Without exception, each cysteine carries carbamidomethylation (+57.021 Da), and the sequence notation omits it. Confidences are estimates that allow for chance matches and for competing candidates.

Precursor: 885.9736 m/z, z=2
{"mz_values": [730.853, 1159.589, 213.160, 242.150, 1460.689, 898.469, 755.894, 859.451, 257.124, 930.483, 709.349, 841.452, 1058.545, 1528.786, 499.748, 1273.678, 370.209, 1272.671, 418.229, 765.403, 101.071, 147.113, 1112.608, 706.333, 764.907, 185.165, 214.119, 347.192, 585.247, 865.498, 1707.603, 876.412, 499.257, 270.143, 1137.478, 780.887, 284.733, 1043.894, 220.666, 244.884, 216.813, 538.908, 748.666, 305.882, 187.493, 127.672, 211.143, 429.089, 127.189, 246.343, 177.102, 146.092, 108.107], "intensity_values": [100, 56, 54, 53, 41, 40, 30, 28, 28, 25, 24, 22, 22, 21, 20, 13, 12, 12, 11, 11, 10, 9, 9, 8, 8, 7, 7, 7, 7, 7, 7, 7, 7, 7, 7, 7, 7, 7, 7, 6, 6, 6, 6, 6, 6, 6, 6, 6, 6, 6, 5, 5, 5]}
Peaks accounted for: y1 +K (147.113), y3 +AE (347.192), y4 +A (418.229), y8 (859.451), y9 +A (930.483), y10 +Q (1058.545), y11 +T (1159.589), y12 +L (1272.671), y14 +QQ (1528.786), y14^2+ (764.907), b2 +LQ (242.150), b3 +Q (370.209), y8-H2O (841.452), y14-H2O^2+ (755.894), imm Q (101.071), y14^2+ M+1 (765.403), y12 M+1 (1273.678)
Proposed peptide: LQQQLTQAAQELAAEK with an M+1 precursor, fairly high
Elemental formula: C75H128N22O27 | Theoretical neutral mass: 1768.9319 Da | Bonds covered: 10 of 15 | Measured neutral mass: 1769.933 Da (M+1 peak)

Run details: The sample analysed here came from Homo sapiens. The digest was prepared with trypsin. Fragmentation was done with HCD.